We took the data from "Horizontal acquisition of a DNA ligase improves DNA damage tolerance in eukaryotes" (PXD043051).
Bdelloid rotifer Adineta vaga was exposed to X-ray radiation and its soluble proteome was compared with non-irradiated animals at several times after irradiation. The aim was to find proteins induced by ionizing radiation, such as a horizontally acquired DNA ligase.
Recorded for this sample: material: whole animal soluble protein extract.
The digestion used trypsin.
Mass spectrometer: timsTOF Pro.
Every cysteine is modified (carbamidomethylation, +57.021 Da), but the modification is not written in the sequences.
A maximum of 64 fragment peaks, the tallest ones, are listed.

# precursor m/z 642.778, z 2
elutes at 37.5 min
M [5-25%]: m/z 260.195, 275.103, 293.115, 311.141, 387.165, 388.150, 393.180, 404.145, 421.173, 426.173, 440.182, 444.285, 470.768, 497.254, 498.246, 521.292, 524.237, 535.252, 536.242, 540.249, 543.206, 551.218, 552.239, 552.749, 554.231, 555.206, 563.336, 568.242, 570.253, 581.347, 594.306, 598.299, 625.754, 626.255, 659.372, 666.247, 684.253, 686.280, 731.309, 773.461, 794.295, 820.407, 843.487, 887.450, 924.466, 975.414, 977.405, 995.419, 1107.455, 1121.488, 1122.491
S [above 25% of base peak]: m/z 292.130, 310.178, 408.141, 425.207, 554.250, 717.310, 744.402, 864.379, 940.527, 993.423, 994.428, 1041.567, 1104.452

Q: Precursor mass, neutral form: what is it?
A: It is 1283.541 Da, since (m/z − 1.00728) × 2 gives that value.

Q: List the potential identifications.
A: {"YQEFYEDYK": 0.99}

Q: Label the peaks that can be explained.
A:
275.103	b2-NH3
292.130	b2
293.115	internal-YE
310.178	y2
311.141	internal-FY
393.180	a3
404.145	b3-NH3
408.141	internal-YED
421.173	b3
425.207	y3
440.182	internal-EFY
536.242	y4-H2O
540.249	a4
551.218	b4-NH3
552.239	y8-H2O^2+
554.250	y4
568.242	b4
717.310	y5
731.309	b5
864.379	y6
975.414	y7-H2O
993.423	y7
994.428	y7 isotope
1104.452	y8-NH3
1121.488	y8
1122.491	y8 isotope

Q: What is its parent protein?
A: Heat shock protein 83 (EDS130_LOCUS5577, A0A815KI39, Adineta ricciae), residues 426 to 434 (shared; other genes: 9).